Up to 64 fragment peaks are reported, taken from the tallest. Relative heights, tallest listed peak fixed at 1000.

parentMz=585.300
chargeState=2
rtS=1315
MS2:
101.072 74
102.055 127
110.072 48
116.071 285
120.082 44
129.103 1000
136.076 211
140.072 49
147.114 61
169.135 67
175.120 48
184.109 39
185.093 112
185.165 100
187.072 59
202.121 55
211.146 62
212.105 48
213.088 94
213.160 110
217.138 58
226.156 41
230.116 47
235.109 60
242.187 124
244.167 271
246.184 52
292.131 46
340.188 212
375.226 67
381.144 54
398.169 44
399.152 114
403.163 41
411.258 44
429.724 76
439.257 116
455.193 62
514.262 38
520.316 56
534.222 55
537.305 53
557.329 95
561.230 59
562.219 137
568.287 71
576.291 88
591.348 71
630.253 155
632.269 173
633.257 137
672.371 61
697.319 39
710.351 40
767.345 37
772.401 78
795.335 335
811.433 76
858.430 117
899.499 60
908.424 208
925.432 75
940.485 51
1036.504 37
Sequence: QTEGYAYIKP
Probability correct: 0.99
Molecular formula: C54H80N12O17 | Calculated monoisotopic mass: 1168.5764 Da | Bonds covered: 6 of 9 | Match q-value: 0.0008 | Protein match: Uncharacterized protein (SAMN02745219_02731, A0A1M6JXW8) | Protein positions: 119-128 | Order taken from the database: Q1-T2, G4-Y5, Y7-I8
Assigned peaks: 101.072 -> a1+, 102.055 -> imm. E, 116.071 -> y1+, 136.076 -> imm. Y, 187.072 -> int EG, 202.121 -> a2+, 212.105 -> b2-H2O+, 213.088 -> b2-NH3+, 226.156 -> y2-H2O+, 230.116 -> b2+, 235.109 -> int YA, 242.187 -> int IK, 244.167 -> y2+, 292.131 -> int GYA, 398.169 -> b4-H2O+, 399.152 -> b4-NH3+, 455.193 -> int GYAY, 520.316 -> y4+, 561.230 -> b5-H2O+, 562.219 -> b5-NH3+, 576.291 -> precursor-H2O++, 591.348 -> y5+, 632.269 -> b6-H2O+, 633.257 -> b6-NH3+, 795.335 -> b7-H2O+, 811.433 -> y7+, 908.424 -> b8-H2O+, 940.485 -> y8+, 1036.504 -> b9-H2O+

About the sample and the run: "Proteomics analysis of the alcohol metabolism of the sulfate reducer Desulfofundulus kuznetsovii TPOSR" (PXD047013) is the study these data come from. This one is from Desulfofundulus sp. TPOSR. Recorded for this sample: strain: TPOSR (DSM 110707); genome: GCF_011393055.1; material: cells; treatment: lactate (20 mM) as electron donor; time: mid-exponential phase. The protease here was trypsin. MS instrument: Orbitrap Exploris 480 | fragmentation: HCD.